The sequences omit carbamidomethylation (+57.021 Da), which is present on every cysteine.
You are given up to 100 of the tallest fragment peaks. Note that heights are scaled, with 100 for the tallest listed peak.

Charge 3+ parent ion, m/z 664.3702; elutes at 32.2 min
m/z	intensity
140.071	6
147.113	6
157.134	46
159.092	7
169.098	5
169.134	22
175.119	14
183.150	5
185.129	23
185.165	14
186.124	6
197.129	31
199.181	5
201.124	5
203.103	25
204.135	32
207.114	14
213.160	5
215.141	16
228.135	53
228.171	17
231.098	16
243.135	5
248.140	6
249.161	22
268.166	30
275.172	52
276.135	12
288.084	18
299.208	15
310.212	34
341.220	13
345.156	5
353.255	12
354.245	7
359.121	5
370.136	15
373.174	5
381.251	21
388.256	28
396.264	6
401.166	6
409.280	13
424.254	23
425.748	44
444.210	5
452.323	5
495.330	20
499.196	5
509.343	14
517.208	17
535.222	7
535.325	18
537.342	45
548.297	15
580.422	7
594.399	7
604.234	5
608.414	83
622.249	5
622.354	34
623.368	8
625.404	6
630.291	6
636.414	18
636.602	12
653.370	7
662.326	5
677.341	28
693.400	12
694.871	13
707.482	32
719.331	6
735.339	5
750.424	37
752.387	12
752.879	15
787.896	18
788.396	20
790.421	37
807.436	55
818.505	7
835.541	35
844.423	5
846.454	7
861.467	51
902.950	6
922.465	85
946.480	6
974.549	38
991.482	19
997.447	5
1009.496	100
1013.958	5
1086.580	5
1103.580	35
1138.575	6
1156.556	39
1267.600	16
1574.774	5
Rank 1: VKAPVIVQFSN[+0.9840]GGASFIAGK
Estimated probability: 0.99
Next best: none close
Modifications: deamidation on N11
Chemical formula: C92H147N23O26
Mass error: +0.0 ppm
Explained intensity: 58%
Cleavages seen: 17 of 19
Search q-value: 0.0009
Observed mass: 1990.089 Da
Order not fixed by the main ion series: V1-K2
Marked peaks: 147.113 is y1, 157.134 is int. IA-CO, 169.098 is int. AP, 169.134 is int. PV-CO, 185.129 is int. IA, 185.165 is int. VI-CO, 186.124 is y2-H2O, 197.129 is int. PV, 204.135 is y2, 213.160 is int. VI, 228.135 is int. VQ, 228.171 is b2, 248.140 is int. QF-CO, 268.166 is y5 2+, 275.172 is y3, 276.135 is int. QF, 299.208 is b3, 310.212 is int. PVI, 341.220 is int. IVQ, 354.245 is b7 2+, 381.251 is int. APVI, 388.256 is y4, 396.264 is b4, 409.280 is int. PVIV, 495.330 is b5, 535.325 is y5, 537.342 is int. PVIVQ, 580.422 is a6, 608.414 is b6, 622.354 is y6, 693.400 is y7, 707.482 is b7, 807.436 is y9, 835.541 is b8, 922.465 is y10, 991.482 is y11-H2O, 1009.496 is y11, 1156.556 is y12, 1267.600 is y13-NH3

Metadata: Protease: trypsin. Spectra from Q Exactive, fragmentation method HCD.